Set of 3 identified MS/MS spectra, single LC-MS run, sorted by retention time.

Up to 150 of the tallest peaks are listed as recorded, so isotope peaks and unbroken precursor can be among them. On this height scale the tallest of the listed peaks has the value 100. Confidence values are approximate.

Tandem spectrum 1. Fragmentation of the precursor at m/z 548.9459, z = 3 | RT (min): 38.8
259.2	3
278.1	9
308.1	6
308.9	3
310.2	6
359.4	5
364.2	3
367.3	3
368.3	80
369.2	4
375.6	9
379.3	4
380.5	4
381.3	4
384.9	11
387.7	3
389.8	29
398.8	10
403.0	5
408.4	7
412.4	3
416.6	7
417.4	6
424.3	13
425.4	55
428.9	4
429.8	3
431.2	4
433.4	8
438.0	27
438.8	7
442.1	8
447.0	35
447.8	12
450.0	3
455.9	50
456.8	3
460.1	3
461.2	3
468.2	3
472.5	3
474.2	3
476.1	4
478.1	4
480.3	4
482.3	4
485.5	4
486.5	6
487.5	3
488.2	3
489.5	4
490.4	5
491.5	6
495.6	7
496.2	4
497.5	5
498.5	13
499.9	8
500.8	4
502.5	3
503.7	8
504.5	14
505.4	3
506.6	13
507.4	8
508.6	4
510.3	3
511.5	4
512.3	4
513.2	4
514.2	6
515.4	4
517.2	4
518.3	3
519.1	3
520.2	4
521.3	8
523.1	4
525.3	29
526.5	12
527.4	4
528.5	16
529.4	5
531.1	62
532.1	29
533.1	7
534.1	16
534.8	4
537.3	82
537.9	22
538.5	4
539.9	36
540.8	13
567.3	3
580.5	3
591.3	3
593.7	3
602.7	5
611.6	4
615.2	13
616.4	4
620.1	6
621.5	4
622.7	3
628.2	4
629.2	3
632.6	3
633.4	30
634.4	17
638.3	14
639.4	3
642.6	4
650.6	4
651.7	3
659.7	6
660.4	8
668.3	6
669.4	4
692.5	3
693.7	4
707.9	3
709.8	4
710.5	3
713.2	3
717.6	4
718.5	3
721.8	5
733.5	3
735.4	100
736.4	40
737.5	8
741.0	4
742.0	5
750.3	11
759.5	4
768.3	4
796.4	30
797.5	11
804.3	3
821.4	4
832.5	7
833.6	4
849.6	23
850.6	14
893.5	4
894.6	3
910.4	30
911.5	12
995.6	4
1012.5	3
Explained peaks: 310.2 = y2; 424.3 = y3; 525.3 = y4; 638.3 = y5; 735.4 = y6; 368.3 = y6^2; 849.6 = y7; 425.4 = y7^2; 1012.5 = y8; 506.6 = y8^2; 431.2 = b4; 633.4 = b6; 796.4 = b7; 398.8 = b7^2; 910.4 = b8; 455.9 = b8^2; 504.5 = b9^2; 615.2 = b6-H2O; 389.8 = b7-H2O^2; 639.4 = y5 13C; 736.4 = y6 13C; 797.5 = b7 13C; 850.6 = y7 13C; 911.5 = b8 13C
Likeliest peptide: KNTSTTYNPLTNYK
Confidence: confident, 99%

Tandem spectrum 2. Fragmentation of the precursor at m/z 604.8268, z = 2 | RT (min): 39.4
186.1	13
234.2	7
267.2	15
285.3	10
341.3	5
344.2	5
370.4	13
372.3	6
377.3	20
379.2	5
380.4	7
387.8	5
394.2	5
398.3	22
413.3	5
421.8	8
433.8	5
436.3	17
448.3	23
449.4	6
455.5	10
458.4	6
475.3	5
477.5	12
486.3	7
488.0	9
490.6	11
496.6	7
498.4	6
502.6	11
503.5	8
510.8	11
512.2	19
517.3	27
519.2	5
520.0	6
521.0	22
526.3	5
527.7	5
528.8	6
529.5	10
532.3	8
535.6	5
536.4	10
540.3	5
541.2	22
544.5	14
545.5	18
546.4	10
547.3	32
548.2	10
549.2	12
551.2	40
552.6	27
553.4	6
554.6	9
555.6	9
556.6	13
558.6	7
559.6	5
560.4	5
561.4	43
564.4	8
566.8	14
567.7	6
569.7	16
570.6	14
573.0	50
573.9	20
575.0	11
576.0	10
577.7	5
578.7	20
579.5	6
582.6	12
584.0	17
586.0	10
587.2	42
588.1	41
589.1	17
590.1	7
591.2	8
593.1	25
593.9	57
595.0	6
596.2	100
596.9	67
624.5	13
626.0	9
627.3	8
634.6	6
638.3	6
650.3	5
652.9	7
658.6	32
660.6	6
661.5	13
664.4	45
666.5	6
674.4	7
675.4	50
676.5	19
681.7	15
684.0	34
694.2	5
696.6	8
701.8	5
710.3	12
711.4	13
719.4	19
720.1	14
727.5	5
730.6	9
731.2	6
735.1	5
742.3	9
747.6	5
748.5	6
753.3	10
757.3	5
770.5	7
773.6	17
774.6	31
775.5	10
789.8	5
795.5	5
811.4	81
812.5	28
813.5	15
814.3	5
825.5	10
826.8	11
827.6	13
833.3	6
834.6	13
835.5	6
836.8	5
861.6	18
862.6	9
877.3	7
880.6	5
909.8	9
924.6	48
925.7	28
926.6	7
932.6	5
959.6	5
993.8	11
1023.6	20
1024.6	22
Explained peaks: 436.3 = y3; 551.2 = y4; 664.4 = y5; 811.4 = y6; 924.6 = y7; 1023.6 = y8; 186.1 = b2; 285.3 = b3; 398.3 = b4; 545.5 = b5; 658.6 = b6; 773.6 = b7; 267.2 = b3-H2O; 380.4 = b4-H2O; 370.4 = a4; 596.2 = p-H2O^2; 812.5 = y6 13C; 925.7 = y7 13C
Likeliest peptide: GKVIFIDM(ox)NR
Confidence: confident, 99%

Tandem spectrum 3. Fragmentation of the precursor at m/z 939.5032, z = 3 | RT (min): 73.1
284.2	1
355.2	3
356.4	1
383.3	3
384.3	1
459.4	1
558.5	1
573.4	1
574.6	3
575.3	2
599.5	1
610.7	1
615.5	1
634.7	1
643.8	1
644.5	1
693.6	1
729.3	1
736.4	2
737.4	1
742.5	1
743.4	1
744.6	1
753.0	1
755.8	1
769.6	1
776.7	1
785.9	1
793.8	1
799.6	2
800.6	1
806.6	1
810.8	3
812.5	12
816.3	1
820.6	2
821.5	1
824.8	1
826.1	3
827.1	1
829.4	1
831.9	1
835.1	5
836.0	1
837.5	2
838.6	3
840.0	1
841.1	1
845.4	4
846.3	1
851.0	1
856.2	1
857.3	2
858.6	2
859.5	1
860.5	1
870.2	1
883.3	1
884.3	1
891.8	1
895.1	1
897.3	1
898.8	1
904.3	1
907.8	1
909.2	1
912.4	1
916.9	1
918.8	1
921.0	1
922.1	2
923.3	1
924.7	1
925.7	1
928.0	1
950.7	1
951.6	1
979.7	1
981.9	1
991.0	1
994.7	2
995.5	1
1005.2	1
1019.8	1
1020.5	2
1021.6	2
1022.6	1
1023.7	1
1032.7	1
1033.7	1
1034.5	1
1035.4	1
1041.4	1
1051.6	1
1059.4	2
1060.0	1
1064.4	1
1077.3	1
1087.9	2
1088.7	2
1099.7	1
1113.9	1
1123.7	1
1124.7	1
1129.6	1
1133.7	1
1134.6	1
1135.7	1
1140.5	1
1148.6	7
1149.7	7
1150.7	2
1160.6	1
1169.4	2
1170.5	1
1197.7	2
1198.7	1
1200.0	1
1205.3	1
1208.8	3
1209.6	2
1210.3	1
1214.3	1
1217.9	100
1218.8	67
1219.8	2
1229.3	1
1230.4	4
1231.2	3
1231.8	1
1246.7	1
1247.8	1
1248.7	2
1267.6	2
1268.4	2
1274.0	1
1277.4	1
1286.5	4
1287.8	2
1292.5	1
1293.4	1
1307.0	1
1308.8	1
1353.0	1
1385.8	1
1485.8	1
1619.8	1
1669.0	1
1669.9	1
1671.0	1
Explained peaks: 1148.6 = y10; 810.8 = y15^2; 994.7 = y18^2; 1087.9 = y20^2; 1217.9 = y22^2; 1267.6 = y23^2; 845.4 = y23^3; 383.3 = b4; 1197.7 = b11; 835.1 = b16^2; 1208.8 = y22-H2O^2; 826.1 = b16-H2O^2; 355.2 = a4; 812.5 = y22^3 or b8-NH3; 384.3 = b4 13C; 1198.7 = b11 13C
Likeliest peptide: LGLVPYGEIRVPSESAPTLTYNNIGR
Confidence: probable, 90%

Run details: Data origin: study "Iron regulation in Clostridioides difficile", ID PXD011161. Organism of origin: Clostridioides difficile 050-P50-2011. The proteins underwent trypsin digestion. These are CID spectra acquired on LTQ Orbitrap Elite. Fragment masses are of low resolution, good to about 0.5 m/z.